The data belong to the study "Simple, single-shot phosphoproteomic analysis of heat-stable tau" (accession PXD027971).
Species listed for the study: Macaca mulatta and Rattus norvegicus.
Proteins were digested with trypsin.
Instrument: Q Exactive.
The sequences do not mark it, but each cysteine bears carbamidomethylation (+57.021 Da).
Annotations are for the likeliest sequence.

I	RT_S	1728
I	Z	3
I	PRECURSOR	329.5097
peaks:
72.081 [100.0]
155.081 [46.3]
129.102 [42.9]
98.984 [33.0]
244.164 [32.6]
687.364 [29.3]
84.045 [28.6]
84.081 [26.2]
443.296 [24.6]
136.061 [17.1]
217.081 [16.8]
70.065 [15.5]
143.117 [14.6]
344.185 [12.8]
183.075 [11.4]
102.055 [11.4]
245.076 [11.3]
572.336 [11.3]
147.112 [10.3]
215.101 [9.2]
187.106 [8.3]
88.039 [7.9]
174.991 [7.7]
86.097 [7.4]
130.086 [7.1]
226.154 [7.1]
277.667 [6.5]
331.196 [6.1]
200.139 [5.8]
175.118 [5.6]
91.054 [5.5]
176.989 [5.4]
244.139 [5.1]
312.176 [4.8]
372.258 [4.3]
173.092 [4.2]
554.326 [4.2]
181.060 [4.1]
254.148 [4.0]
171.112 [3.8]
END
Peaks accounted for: y1 147.112, y2 244.164, y3 372.258, y4 443.296, y5 572.336, y6 687.364, y6++ 344.185, y1-H2O 129.102, y1-NH3 130.086, y2-H2O 226.154, y5-H2O 554.326, y5-H2O++ 277.667, b2-H2O 183.075, a1 102.055, a2 173.092, internal AV-CO 143.117, internal AV 171.112, internal VD-CO 187.106, internal AK 200.139, internal VD 215.101, internal DE-CO 217.081, internal DE 245.076, imm(P) 70.065, imm(V) 72.081, imm(E-H2O) 84.045, imm(K-NH3) 84.081, imm(D) 88.039
Top hit: EAVDEAKPK
Confidence: confident
Mods: none
Theoretical neutral mass: 985.5080 Da
Mass error: -0.8 ppm
Explained intensity: 75%
Bond coverage: 6 of 8
Protein's organism: Rattus norvegicus
Neutral mass: 985.507 Da
Residues whose order the peaks leave open: E1-V3